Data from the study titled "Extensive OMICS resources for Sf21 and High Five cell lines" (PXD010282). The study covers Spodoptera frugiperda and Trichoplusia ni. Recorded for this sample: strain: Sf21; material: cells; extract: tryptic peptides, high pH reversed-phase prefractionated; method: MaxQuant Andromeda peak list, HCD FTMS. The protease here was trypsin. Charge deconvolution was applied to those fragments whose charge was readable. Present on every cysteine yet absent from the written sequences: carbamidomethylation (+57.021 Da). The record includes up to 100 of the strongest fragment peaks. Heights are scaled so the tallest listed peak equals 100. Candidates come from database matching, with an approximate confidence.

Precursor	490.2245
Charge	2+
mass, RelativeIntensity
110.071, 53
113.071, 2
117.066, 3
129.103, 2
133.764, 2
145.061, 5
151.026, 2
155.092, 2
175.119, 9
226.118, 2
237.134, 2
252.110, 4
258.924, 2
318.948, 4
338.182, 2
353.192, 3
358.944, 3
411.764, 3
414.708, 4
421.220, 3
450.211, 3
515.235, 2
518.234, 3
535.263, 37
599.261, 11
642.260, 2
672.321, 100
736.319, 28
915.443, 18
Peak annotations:
175.119  y1+ +R
338.182  y2+ +Y
599.261  y4+ +NM(+15.99)
736.319  y5+ +H
145.061  b2+ +SG
642.260  b6+
421.220  y3-CH4SO+
535.263  y4-CH4SO+
672.321  y5-CH4SO+
226.118  b3-H2O+
117.066  a2+
110.071  immonium H
Best hit: SGVHNM(+15.99)YR (confidence 0.99)
Modifications: oxidation on M6
Bonds covered: 5 of 7
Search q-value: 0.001
Neutral mass: 978.434 Da